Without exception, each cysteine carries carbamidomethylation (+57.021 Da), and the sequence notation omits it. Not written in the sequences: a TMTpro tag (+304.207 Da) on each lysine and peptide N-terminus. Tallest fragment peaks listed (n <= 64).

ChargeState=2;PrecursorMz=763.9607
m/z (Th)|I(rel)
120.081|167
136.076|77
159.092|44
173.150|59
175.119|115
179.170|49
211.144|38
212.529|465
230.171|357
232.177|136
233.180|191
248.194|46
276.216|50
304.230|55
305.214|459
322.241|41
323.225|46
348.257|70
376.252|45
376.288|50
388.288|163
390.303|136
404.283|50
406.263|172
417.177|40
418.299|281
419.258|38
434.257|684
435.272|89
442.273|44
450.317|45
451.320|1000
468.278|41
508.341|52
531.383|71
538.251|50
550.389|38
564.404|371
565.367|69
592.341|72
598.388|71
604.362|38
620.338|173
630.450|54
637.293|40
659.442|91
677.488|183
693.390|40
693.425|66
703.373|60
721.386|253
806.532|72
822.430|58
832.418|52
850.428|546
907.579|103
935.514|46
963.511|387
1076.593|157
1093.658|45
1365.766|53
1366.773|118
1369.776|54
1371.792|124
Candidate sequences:
- EWTELLK - 0.99
Elemental formula: C59[13C]14H117N11[15N]4O19
Theoretical neutral mass: 1525.9001 Da
Precursor mass error: +4.4 ppm
Bonds covered: 6 of 6
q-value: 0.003
Labelled peaks: y1 = 451.320, y2 = 564.404, y3 = 677.488, y4 = 806.532, y5 = 907.579, y6 = 1093.658, b1 = 434.257, b2 = 620.338, b3 = 721.386, b4 = 850.428, b5 = 963.511, b6 = 1076.593, b3-H2O = 703.373, b4-H2O = 832.418, a1 = 406.263, a2 = 592.341, a3 = 693.390, a4 = 822.430, a5 = 935.514, int(WTE) = 417.177, W immonium = 159.092, cleaved tag = 305.214

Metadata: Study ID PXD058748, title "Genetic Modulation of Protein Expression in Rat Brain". Species sampled: Rattus norvegicus. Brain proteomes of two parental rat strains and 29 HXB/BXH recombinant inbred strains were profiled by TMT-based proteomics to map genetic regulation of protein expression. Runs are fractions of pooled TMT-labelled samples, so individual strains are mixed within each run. Recorded for this sample: material: whole brain. enzyme=trypsin. The instrument in this experiment was Orbitrap Fusion; ions were fragmented by HCD.